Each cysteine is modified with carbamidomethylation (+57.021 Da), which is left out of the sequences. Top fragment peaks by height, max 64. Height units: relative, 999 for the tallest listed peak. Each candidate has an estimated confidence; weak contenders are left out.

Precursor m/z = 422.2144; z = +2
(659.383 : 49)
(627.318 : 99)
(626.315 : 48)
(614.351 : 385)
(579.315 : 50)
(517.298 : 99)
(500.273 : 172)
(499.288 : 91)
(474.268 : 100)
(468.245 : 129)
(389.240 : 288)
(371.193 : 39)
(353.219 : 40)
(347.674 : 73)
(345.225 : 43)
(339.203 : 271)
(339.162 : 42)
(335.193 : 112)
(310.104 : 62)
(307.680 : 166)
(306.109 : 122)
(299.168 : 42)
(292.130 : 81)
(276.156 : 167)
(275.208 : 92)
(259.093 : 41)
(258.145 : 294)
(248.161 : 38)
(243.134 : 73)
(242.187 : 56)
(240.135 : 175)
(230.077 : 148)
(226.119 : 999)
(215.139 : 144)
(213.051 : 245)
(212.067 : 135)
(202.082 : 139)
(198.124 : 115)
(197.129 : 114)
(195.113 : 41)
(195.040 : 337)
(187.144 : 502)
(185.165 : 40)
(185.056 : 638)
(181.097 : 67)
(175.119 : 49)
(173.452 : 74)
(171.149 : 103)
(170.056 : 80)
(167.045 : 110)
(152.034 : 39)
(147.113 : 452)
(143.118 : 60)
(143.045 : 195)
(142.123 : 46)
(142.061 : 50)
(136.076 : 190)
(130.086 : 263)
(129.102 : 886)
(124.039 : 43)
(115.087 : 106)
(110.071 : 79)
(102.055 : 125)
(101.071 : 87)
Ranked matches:
* DNPQIEK (secure)
Modifications: none | Error: +1.0 ppm | Explained intensity: 46% | Bond coverage: 5 of 6 | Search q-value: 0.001 | Protein: Autotransporter domain-containing protein (HMPREF0397_1414, D5RDX9) | Location: 1946-1952 | Precursor neutral mass: 842.414 Da | Residues the ladder does not order: D1-N2
Interpreted peaks:
147.113 y1
276.156 y2
389.240 y3
517.298 y4
614.351 y5
307.680 y5²⁺
230.077 b2
129.102 y1-H2O
130.086 y1-NH3
258.145 y2-H2O
499.288 y4-H2O
500.273 y4-NH3
299.168 y5-NH3²⁺
212.067 b2-H2O
213.051 b2-NH3
310.104 b3-NH3
202.082 a2
339.203 int PQI
371.193 int QIE
468.245 int PQIE
101.071 immonium Q
102.055 immonium E

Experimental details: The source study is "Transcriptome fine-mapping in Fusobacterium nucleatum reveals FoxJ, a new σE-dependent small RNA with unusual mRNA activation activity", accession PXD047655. Derived from Fusobacterium nucleatum subsp. nucleatum ATCC 23726. Experimental condition: strain: ATCC 23726; material: cells; genome: NZ_CP028109.1. Cleavage enzyme: trypsin. For these measurements the instrument was Orbitrap Fusion and fragmentation was done by HCD.